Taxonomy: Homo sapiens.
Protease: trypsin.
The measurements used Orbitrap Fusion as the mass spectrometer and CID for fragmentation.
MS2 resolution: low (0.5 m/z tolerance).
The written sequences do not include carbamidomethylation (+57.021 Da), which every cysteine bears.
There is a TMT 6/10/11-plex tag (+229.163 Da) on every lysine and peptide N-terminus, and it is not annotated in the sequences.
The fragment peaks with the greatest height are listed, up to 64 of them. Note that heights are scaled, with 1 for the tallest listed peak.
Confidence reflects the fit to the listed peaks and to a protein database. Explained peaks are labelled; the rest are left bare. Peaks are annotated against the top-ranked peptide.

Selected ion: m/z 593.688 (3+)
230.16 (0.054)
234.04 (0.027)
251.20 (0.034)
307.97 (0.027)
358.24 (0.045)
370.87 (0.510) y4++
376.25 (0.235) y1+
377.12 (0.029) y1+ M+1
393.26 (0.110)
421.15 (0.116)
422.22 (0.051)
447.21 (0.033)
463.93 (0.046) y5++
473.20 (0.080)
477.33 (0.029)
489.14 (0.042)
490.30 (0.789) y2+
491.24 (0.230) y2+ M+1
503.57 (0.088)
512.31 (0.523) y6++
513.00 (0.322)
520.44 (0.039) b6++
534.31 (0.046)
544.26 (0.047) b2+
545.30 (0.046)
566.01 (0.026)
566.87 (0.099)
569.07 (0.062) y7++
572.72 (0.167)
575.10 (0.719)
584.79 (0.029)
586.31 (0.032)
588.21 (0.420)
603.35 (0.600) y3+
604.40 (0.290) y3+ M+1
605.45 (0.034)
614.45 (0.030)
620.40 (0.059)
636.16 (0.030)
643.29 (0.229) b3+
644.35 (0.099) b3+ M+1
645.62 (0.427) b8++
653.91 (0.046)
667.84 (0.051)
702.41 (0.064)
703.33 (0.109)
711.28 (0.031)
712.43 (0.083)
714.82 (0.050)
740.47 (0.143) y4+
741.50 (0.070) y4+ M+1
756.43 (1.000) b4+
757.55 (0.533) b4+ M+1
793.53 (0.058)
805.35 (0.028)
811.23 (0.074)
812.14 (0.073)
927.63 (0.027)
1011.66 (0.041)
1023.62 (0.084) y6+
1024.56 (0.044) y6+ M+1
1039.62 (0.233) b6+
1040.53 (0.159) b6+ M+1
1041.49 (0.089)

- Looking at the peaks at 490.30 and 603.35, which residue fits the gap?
  The step is 113.05; leucine or isoleucine (L/I) has residue mass 113.08 and matches it.

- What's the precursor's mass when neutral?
  With 1.00728 as the proton mass, (m/z − 1.00728) × 3 = 1778.042 Da.

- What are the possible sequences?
  QWVIPWHLNK
Chance of being right: 99%

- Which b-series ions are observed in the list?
  b2, b3, b4, b6 and b8.

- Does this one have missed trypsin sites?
  The peptide contains none.

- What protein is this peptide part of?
  Large ribosomal subunit protein uL29m (MRPL47, Q9HD33), residues 183 to 192.